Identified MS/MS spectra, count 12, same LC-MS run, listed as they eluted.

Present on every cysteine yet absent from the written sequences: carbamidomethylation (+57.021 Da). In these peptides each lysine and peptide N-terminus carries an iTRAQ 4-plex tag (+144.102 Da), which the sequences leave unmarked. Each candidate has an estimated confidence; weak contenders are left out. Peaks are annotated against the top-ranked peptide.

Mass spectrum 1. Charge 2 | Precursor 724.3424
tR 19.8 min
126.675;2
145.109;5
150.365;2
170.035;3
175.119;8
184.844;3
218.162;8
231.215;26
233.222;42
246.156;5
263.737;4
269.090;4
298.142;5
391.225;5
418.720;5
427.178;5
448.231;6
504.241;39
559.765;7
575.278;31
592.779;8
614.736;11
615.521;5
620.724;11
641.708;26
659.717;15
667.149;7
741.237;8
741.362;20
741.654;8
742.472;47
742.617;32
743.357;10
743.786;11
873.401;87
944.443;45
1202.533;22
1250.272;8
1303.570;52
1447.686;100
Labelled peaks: 145.11 whole tag, 175.12 y(1), 218.16 a(1), 246.16 b(1), 427.18 int EEAP, 504.24 b(3), 575.28 b(4), 743.36 b(6), 873.40 y(8), 944.44 y(9), 1202.53 y(11)
Suggested sequence: TEEAPAEENASR
Confidence: high

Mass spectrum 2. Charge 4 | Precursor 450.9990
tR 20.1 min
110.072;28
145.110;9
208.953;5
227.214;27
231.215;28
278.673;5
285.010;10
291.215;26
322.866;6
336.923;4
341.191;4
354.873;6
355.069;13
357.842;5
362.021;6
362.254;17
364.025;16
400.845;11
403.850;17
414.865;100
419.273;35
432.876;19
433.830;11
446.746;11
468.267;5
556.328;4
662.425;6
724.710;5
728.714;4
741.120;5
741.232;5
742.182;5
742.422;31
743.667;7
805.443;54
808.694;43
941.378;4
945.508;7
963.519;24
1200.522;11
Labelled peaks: 110.07 H immonium, 145.11 whole tag, 278.67 y(4)^2+, 291.22 y(1), 362.25 y(2), 419.27 y(3), 446.75 b(5)^2+, 556.33 y(4), 662.43 a(3), 805.44 b(4), 945.51 b(6)-18, 963.52 b(6)
Suggested sequence: CKIDSAPGQHGAK
Confidence: very high

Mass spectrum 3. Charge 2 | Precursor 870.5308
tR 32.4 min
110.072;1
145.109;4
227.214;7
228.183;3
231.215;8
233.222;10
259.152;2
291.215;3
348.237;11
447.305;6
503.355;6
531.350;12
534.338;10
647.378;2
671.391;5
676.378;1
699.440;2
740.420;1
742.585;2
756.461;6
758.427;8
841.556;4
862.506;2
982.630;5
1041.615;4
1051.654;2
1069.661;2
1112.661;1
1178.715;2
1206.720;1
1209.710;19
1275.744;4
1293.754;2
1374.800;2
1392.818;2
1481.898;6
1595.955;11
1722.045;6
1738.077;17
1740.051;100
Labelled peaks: 110.07 H immonium, 145.11 whole tag, 259.15 b(1), 291.22 y(1), 348.24 y(2), 447.31 y(3), 503.36 a(2), 531.35 b(2), 534.34 y(4), 647.38 b(10)^2+, 671.39 y(5), 699.44 b(4), 740.42 y(6)-18, 756.46 b(5), 758.43 y(6), 982.63 b(7), 1041.62 y(9), 1051.65 b(8)-18, 1069.66 b(8), 1112.66 y(10), 1206.72 b(9), 1209.71 y(11), 1275.74 b(10)-18, 1293.75 b(10), 1374.80 b(11)-18, 1392.82 b(11), 1481.90 y(12), 1740.05 prec
Suggested sequence: NKPAGIISHSVGK
Confidence: very high

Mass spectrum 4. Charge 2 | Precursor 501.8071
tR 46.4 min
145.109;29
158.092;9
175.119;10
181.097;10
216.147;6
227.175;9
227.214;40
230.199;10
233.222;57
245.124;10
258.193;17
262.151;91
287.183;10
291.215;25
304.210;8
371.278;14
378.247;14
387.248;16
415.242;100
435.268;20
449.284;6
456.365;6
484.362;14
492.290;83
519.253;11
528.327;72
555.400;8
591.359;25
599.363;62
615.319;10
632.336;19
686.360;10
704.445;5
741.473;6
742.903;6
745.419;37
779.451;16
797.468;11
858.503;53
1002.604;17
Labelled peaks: 145.11 whole tag, 158.09 y(1)-17, 175.12 y(1), 230.20 a(1), 245.12 y(2)-17, 258.19 b(1), 262.15 y(2), 371.28 b(2), 456.37 a(3), 484.36 b(3), 519.25 y(5), 555.40 b(4), 632.34 y(6), 745.42 y(7), 1002.60 prec
Suggested sequence: LLLAADSR
Confidence: very high
Probably co-isolated: AAQIAPTLVGGSK/3 at m/z 500.97, with 287.18 b(2), 291.22 y(1), 378.25 y(2), 415.24 b(3), 435.27 y(3), 492.29 y(4), 528.33 b(4), 591.36 y(5), 599.36 b(5), 704.45 y(6), 797.47 b(7)

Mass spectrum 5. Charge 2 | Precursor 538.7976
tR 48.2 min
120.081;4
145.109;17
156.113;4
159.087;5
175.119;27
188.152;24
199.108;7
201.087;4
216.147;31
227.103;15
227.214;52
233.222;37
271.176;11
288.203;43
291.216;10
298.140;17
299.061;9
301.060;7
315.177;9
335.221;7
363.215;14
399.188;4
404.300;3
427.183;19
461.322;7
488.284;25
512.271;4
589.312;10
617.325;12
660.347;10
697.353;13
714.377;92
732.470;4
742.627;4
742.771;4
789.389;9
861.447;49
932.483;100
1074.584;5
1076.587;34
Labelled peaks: 120.08 F immonium, 145.11 whole tag, 175.12 y(1), 188.15 a(1), 199.11 int PE-28, 201.09 int EA, 216.15 b(1), 227.10 int PE, 271.18 y(2)-17, 288.20 y(2), 298.14 int PEA, 335.22 a(2), 363.22 b(2), 427.18 int PEAE, 488.28 y(4), 589.31 b(4), 617.33 y(5), 660.35 b(5), 697.35 y(6)-17, 714.38 y(6), 789.39 b(6), 861.45 y(7), 1076.59 prec
Suggested sequence: AFPEAELR
Confidence: very high

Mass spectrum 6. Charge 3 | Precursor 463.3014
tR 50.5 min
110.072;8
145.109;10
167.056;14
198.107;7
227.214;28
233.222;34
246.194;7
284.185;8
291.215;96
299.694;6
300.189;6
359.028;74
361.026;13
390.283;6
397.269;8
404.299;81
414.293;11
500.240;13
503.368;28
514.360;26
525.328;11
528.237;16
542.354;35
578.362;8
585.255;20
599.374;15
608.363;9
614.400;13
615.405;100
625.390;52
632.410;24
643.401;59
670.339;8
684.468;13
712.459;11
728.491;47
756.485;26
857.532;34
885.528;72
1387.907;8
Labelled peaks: 145.11 whole tag, 291.22 y(1), 397.27 b(2)-17, 404.30 y(2), 414.29 b(2), 503.37 y(3), 514.36 a(3), 525.33 b(3)-17, 542.35 b(3), 614.40 y(4)-18, 615.41 a(4), 625.39 b(4)-18, 632.41 y(4), 643.40 b(4), 728.49 a(5), 756.49 b(5), 857.53 a(6), 885.53 b(6)
Suggested sequence: RLQTLEVLK
Confidence: very high

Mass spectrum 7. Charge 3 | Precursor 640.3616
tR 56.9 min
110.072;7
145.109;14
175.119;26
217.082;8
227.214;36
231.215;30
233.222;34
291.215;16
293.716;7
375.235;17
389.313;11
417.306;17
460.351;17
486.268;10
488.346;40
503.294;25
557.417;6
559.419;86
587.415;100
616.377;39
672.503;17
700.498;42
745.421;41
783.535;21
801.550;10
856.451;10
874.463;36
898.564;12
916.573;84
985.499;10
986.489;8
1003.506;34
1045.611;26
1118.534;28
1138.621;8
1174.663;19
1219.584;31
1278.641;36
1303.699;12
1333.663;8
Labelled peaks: 145.11 whole tag, 175.12 y(1), 217.08 int TD, 375.24 y(3), 389.31 a(1), 417.31 b(1), 460.35 a(2), 486.27 y(4)-17, 488.35 b(2), 503.29 y(4), 559.42 a(3), 587.42 b(3), 616.38 y(5), 672.50 a(4), 700.50 b(4), 745.42 y(6), 783.54 b(5)-18, 801.55 b(5), 856.45 y(7)-18, 874.46 y(7), 898.56 b(6)-18, 916.57 b(6), 985.50 y(8)-18, 986.49 y(8)-17, 1003.51 y(8), 1045.61 b(7), 1118.53 y(9), 1174.66 b(8), 1219.58 y(10), 1303.70 b(9)
Suggested sequence: KAVLTDEEELQSLR
Confidence: very high

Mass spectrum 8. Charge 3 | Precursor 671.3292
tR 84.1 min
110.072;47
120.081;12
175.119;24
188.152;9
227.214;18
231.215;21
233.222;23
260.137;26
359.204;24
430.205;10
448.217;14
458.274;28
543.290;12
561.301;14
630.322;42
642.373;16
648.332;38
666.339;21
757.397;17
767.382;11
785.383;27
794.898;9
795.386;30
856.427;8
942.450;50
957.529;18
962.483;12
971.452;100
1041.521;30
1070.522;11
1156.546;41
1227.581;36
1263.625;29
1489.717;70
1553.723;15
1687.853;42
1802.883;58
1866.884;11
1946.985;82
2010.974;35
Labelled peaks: 110.07 H immonium, 120.08 F immonium, 175.12 y(1), 430.21 b(3)-18, 448.22 b(3), 543.29 b(4)-18, 561.30 b(4), 630.32 b(5)-18, 648.33 b(5), 666.34 y(5), 757.40 a(6), 767.38 b(6)-18, 785.38 b(6), 795.39 y(6), 856.43 b(7), 942.45 y(7), 971.45 b(8), 1041.52 y(8), 1070.52 b(9), 1156.55 y(9), 1227.58 y(10)
Suggested sequence: ESSLSHADVFECLFAR
Confidence: very high

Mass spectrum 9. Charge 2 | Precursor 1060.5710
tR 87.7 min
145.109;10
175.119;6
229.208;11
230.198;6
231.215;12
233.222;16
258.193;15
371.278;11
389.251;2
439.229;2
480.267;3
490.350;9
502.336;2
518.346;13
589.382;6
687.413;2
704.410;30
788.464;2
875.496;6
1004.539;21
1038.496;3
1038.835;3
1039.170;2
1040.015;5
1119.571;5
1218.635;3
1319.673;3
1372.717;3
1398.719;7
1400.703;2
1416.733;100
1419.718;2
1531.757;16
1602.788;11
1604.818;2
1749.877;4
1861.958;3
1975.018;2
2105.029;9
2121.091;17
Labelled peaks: 145.11 whole tag, 175.12 y(1), 230.20 a(1), 258.19 b(1), 371.28 b(2), 389.25 y(3), 490.35 a(3), 502.34 y(4), 518.35 b(3), 589.38 b(4), 687.41 y(6), 704.41 b(5), 788.46 y(7), 875.50 y(8), 1004.54 y(9), 1119.57 y(10), 1218.64 y(11), 1319.67 y(12), 1398.72 y(13)-18, 1416.73 y(13), 1531.76 y(14), 1602.79 y(15), 1749.88 y(16)
Suggested sequence: LLFADPTVDESTGQITLR
Confidence: very high

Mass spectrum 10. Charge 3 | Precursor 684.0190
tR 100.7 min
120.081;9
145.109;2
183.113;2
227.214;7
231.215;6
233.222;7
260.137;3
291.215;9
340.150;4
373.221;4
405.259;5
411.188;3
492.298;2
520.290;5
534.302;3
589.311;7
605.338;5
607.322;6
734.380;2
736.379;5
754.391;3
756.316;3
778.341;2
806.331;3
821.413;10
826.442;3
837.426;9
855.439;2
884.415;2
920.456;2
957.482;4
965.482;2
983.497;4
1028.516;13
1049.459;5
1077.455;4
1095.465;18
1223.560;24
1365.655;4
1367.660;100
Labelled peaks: 120.08 F immonium, 145.11 whole tag, 260.14 b(1), 291.22 y(1), 373.22 b(2), 405.26 y(2), 492.30 a(3), 520.29 b(3), 534.30 y(3), 589.31 b(4)-18, 605.34 y(4), 607.32 b(4), 734.38 y(5), 736.38 b(5)-18, 754.39 b(5), 821.41 y(6), 837.43 b(6)-18, 855.44 b(6), 965.48 b(7)-18, 983.50 b(7)
Suggested sequence: DIFSFTQFVSEAENK
Confidence: very high

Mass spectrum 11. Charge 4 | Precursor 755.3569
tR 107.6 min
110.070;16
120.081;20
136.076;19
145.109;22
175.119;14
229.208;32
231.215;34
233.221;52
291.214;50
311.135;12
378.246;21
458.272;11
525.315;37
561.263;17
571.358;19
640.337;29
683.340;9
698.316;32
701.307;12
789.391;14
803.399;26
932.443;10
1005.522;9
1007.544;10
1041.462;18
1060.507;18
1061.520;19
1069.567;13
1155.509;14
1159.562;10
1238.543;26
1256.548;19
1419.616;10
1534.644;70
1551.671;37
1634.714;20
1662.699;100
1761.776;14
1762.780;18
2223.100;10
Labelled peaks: 110.07 H immonium, 120.08 F immonium, 136.08 Y immonium, 145.11 whole tag, 291.21 y(1), 378.25 y(2), 525.32 y(3), 640.34 y(4), 701.31 b(12)-17^2+, 803.40 y(5), 932.44 y(6), 1060.51 y(8), 1159.56 y(9), 1238.54 b(11)-17
Suggested sequence: GTVNSANHDNTYDQVVVGAEYDFSK
Confidence: high

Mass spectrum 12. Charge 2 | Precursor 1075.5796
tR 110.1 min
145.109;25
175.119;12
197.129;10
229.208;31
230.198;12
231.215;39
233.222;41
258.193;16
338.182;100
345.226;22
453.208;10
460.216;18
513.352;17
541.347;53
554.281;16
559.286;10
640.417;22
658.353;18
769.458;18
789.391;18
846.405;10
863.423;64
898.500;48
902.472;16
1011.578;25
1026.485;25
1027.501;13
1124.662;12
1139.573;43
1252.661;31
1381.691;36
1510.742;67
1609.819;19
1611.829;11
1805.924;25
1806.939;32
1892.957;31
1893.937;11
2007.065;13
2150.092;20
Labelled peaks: 145.11 whole tag, 175.12 y(1), 197.13 int PV, 230.20 a(1), 258.19 b(1), 338.18 y(2), 345.23 b(2), 453.21 y(3), 513.35 a(4), 541.35 b(4), 554.28 int PVVEE, 640.42 b(5), 769.46 b(6), 846.41 y(7)-17, 863.42 y(7), 898.50 b(7), 1011.58 b(8), 1026.49 y(8), 1124.66 b(9), 1139.57 y(9), 1252.66 y(10), 1381.69 y(11), 1510.74 y(12), 1609.82 y(13), 1805.92 y(15), 1806.94 y(15) isotope, 1892.96 y(16)
Suggested sequence: LSPVVEEILYPALEDYR
Confidence: very high

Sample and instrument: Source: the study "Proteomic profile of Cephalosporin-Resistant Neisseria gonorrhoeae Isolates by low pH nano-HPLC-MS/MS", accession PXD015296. Organism of origin: Neisseria gonorrhoeae. Cells grown 20 h on GC agar, lysed in urea/SDS with sonication, reduced, alkylated, acetone-precipitated, trypsin-digested, iTRAQ 4plex labelled and pooled; high-pH RP fractionation into 12 fractions; nano-LC C18 on Q Exactive. Experimental condition: material: cells; medium: GC agar; time: 20 h growth; extract: whole-cell lysate, tryptic peptides; itraq channels: reference strain ATCC 49226 (114) and three cephalosporin-resistant clinical isolates (115, 116, 117). Digestion: trypsin. Run on Q Exactive.